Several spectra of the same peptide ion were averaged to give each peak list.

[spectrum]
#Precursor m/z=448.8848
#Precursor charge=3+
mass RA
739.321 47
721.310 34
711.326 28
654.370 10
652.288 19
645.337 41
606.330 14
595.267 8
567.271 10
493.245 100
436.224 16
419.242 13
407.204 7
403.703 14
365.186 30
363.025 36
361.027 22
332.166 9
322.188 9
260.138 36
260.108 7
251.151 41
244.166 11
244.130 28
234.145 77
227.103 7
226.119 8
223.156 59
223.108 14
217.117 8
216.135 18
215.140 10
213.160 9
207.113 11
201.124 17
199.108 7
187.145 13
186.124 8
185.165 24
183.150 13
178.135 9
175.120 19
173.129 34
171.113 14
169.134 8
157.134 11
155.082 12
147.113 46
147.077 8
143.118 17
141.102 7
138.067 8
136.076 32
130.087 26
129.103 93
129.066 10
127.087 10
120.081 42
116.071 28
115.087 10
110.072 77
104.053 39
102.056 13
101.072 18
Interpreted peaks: 104.053 [imm. M] | 129.103 [y1-H2O] | 130.087 [y1-NH3] | 136.076 [imm. Y] | 147.113 [y1] | 216.135 [y2-H2O] | 217.117 [y2-NH3] | 223.108 [a2] | 234.145 [y2] | 260.108 [GAM internal] | 365.186 [y3] | 407.204 [b3] | 436.224 [y4] | 493.245 [y5] | 567.271 [a5] | 595.267 [b5] | 606.330 [y6] | 652.288 [b6] | 711.326 [a7] | 721.310 [b7-H2O] | 739.321 [b7]
Putative peptide: SYRGMGSLGAMSK - 0.99
Modified residues: none
Formula: C55H93N17O18S2
Calculated monoisotopic mass: 1343.6326 Da
Bonds covered: 9 of 12
Protein match: Inosine-5'-monophosphate dehydrogenase (guaB, P0ADG7)
Position in protein: 384-396
Taxon: Escherichia coli
Order taken from the database: S1-R3, G4-M5

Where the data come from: Sample from Escherichia coli. The peptide ions were fragmented by HCD.